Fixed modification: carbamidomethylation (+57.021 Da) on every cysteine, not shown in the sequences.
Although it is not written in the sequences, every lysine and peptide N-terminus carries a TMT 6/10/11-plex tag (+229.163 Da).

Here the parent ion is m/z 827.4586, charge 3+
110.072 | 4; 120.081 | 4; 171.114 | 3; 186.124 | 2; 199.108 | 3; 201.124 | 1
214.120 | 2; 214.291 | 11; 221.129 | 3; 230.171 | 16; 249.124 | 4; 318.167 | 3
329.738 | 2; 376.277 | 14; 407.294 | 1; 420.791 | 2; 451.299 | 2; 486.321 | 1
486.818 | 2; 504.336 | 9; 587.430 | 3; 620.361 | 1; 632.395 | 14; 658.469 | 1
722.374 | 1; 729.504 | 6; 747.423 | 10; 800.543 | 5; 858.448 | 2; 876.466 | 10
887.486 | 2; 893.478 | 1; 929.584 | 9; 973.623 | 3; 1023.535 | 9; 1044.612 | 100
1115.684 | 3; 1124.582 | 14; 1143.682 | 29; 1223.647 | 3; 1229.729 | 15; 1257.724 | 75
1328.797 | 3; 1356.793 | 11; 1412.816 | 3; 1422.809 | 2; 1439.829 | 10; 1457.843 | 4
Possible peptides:
1) KAAAEDVNVTFEDQQK 0.99
Mods: only the fixed ones | Error: +0.5 ppm | Share of listed intensity explained: 90% | From protein: Prefoldin subunit 4 (PFDN4, Q9NQP4) | Precursor neutral mass: 2479.354 Da | Order not fixed by the main ion series: none
Fragment ions: 120.08 imm. F; 186.12 internal-VN-CO; 201.12 internal-VT; 214.12 internal-VN; 221.13 internal-TF-CO; 230.17 cleaved tag; 249.12 internal-TF; 329.74 b2(2+); 376.28 y1; 504.34 y2; 587.43 b1; 620.36 b8-H2O(2+); 632.40 y3; 658.47 b2; 729.50 b3; 747.42 y4; 800.54 b4; 858.45 y5-H2O; 876.47 y5; 929.58 b5; 1023.54 y6; 1044.61 b6; 1115.68 a7; 1124.58 y7; 1143.68 b7; 1223.65 y8; 1229.73 a8; 1257.72 b8; 1328.80 a9; 1356.79 b9; 1439.83 b10-H2O; 1457.84 b10

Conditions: Biological source: Homo sapiens. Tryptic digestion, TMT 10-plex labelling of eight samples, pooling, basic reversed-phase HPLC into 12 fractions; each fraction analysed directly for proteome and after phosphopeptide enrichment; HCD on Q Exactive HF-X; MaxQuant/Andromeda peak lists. Sample conditions: strain: iPSC line with NKX2-1 GFP and SFTPC tdTomato reporters; material: iPSC-derived alveolar epithelial type 2 cells; genotype: doxycycline-inducible KRAS G12D in AAVS1; extract: whole proteome; tmt mix: doxycycline vs vehicle. Proteins were digested with trypsin. Acquisition was done on Q Exactive HF-X. Fragment peaks have been charge-reduced to 1+ wherever their charge could be determined.